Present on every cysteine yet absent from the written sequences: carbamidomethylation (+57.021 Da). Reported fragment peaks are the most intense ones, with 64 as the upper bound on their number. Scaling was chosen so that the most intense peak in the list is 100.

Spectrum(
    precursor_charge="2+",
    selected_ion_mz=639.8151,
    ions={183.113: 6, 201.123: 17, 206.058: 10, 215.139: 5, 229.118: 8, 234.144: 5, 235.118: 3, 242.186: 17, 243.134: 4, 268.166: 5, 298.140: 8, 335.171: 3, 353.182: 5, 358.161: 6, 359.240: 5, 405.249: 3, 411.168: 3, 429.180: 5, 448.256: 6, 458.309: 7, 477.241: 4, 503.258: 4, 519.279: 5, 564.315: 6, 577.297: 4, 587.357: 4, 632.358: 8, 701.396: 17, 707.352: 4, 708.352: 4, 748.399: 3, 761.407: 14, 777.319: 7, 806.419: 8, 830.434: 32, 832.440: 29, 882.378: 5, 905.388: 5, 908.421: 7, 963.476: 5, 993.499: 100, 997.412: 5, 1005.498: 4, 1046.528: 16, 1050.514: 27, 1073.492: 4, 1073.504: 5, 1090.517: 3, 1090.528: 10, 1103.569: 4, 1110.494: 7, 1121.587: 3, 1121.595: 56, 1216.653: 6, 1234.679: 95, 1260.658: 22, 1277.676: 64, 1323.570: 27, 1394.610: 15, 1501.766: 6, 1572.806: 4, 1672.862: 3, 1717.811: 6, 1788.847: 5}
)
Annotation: 201.123 -> a2; 229.118 -> b2; 298.140 -> b3-H2O; 429.180 -> b4-H2O; 519.279 -> y5; 632.358 -> y6; 761.407 -> y7; 832.440 -> y8; 963.476 -> y9; 1050.514 -> y10
First choice: EVSMAEIETAAK
Estimated confidence: secure, 99%
PTMs: none
Monoisotopic mass: 1277.6173 Da
Precursor mass error: -1.3 ppm
Intensity explained: 16%
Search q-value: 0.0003
Measured neutral mass: 1277.616 Da
Order not fixed by the main ion series: E1-V2, E8-K12

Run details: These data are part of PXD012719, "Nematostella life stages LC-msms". The sample is from Nematostella vectensis. The sample was digested using trypsin. Spectrometer: Q Exactive. The software merged each recognised isotope cluster into one peak at charge 1.